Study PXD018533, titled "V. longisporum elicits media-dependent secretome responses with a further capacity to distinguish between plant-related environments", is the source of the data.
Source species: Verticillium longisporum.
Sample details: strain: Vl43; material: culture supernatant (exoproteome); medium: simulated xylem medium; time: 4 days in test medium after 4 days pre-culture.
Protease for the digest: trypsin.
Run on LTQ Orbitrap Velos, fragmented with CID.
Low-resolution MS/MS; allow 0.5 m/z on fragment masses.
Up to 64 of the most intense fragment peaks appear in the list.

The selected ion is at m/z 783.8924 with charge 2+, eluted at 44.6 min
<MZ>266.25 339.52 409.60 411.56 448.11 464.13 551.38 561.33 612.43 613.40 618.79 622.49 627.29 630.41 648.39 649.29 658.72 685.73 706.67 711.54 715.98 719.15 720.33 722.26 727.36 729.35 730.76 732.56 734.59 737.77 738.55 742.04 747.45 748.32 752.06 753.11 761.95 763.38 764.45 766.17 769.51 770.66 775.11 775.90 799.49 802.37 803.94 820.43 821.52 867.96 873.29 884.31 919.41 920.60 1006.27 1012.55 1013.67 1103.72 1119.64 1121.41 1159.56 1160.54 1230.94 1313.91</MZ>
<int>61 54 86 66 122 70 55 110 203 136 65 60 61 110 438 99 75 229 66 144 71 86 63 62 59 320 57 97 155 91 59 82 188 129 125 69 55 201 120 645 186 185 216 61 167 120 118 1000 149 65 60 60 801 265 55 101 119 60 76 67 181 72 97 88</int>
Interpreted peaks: y8+ at 820.43 | y9+ at 919.41 | y6+ or b7+ at 648.39 | b8-H2O+ at 729.35 | y9+ M+1 at 920.60 | precursor-H2O++ at 775.11 | y7+ at 763.38 | b8+ at 747.45 | y8+ M+1 at 821.52 | y4+ at 448.11 | y8-H2O+ at 802.37 | y7+ M+1 at 764.45 | y5+ at 561.33 | b7-H2O+ or y6-H2O+ at 630.41 | b12+ at 1119.64 | b5+ at 464.13 | y11+ at 1103.72
Call: GASTFAIVGDSLTDGR 0.99
Modifications: none | Elemental formula: C66H107N19O25 | Theoretical neutral mass: 1565.7686 Da | Precursor error: +1.1 ppm | Cleavages seen: 6 of 15